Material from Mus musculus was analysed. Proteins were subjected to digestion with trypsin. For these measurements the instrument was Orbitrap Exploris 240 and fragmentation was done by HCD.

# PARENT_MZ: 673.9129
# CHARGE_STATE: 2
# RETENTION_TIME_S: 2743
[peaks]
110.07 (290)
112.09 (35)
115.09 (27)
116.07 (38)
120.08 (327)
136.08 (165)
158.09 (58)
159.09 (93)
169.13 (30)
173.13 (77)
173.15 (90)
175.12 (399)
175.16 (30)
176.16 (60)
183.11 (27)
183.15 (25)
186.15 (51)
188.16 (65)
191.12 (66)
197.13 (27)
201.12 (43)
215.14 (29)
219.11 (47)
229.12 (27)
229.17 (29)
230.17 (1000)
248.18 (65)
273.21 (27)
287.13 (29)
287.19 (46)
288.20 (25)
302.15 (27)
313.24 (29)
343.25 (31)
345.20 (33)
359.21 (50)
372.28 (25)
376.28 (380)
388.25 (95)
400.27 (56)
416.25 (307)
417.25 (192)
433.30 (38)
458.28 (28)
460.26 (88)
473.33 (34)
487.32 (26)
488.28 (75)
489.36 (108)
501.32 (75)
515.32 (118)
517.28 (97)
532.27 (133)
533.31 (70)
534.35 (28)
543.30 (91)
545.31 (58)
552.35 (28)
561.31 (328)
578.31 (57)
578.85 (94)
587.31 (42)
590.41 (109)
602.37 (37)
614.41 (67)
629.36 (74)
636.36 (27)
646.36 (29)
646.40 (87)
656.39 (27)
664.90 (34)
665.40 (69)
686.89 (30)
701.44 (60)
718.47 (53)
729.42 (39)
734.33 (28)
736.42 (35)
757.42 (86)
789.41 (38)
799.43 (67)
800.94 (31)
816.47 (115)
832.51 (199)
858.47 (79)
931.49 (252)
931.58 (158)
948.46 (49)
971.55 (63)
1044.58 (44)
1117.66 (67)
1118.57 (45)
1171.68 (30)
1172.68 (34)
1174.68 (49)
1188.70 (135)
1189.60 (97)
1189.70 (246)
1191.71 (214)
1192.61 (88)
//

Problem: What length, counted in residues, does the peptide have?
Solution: Length: 7 residues.

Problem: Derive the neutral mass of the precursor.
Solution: The m/z less the proton mass (1.00728), all multiplied by 2, is 1345.811 Da.

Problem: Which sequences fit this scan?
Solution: [TMT6plex]-WVNQTLK[TMT6plex]
P(correct): 99%
Other possibilities: -

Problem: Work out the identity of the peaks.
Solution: 159.09 = imm(W), 230.17 = whole tag, 376.28 = y1, 388.25 = a1, 416.25 = b1, 487.32 = a2, 489.36 = y2, 515.32 = b2, 590.41 = y3, 629.36 = b3, 664.90 = precursor-H2O^2, 665.40 = precursor-NH3^2, 701.44 = y4-NH3, 718.47 = y4, 729.42 = a4, 757.42 = b4, 832.51 = y5, 858.47 = b5, 931.58 = y6, 971.55 = b6

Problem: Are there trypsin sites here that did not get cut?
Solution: Count: 0.

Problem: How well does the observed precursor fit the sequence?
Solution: Calculated m/z 673.9135 implies an error of -0.8 ppm.

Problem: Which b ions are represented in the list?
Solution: b1, b2, b3, b4, b5 and b6.

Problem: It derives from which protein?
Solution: Plastin-1 (Pls1, Q3V0K9), residues 526 to 532.